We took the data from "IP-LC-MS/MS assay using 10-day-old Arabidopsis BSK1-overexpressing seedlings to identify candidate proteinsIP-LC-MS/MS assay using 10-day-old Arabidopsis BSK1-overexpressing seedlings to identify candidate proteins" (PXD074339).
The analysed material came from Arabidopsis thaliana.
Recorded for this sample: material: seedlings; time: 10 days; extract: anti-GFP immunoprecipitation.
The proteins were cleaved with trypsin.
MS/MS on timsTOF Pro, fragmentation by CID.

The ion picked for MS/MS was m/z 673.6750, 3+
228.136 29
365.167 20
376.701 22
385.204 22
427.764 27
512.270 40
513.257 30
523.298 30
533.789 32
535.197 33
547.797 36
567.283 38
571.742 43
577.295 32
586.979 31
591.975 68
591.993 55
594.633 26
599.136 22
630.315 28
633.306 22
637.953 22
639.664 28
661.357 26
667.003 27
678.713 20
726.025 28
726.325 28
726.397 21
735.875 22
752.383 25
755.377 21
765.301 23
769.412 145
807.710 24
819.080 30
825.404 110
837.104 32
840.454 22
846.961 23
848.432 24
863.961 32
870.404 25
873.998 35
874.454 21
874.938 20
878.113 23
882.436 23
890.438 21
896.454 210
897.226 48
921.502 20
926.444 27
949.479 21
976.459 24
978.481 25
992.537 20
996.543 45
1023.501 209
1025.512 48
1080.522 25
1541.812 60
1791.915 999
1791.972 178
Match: NLPNVC[Carbamidomethyl]K[Carbamidomethyl]IPTVGSC[Carbamidomethyl]QFK (40%)
Measured neutral mass: 2018.003 Da
What each peak is: {"726.33": "y6", "825.40": "y7", "926.44": "y8", "1023.50": "y9", "661.36": "y11++", "1791.92": "y15", "896.45": "y15++", "228.14": "b2", "996.54": "b8", "769.41": "internal PNVC[Carbamidomethyl]K[Carbamidomethyl]I"}